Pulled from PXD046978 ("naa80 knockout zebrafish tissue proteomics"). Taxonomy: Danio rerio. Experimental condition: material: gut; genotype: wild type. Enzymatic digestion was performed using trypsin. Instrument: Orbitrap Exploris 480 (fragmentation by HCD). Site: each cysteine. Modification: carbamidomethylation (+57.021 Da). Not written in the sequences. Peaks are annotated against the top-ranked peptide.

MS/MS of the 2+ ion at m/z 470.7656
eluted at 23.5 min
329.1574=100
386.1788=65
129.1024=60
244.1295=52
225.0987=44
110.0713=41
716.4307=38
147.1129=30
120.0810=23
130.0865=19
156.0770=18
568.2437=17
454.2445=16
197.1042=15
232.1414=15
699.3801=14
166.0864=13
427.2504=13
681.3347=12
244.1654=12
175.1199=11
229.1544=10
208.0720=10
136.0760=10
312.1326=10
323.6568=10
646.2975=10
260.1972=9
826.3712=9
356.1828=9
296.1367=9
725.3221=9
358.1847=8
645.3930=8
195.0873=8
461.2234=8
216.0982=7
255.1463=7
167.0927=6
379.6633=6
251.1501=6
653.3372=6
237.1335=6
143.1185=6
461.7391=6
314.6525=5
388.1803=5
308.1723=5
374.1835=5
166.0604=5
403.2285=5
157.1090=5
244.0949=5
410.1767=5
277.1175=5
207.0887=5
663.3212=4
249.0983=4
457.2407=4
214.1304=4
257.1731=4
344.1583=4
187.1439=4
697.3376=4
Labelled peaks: 110.0713 (imm H) | 129.1024 (y1-H2O) | 130.0865 (y1-NH3) | 147.1129 (y1) | 197.1042 (a2) | 207.0887 (b2-H2O) | 225.0987 (b2) | 260.1972 (y2) | 296.1367 (b3) | 344.1583 (int. ATNG) | 427.2504 (y8^2) | 568.2437 (b6) | 645.3930 (y6) | 653.3372 (a7) | 663.3212 (b7-H2O) | 681.3347 (b7) | 716.4307 (y7)
Proposed peptide: SHATNGLIK
How sure: very strong, 99%
Other candidates: none close
PTMs: none
Calculated mass: 939.5138 Da
Intensity explained: 37%
Backbone bonds with an ion: 6 of 8
Protein match: Aminopeptidase (enpep, B8JIB4)
Precursor neutral mass: 939.517 Da
Peptide ends: one end was not made by the enzyme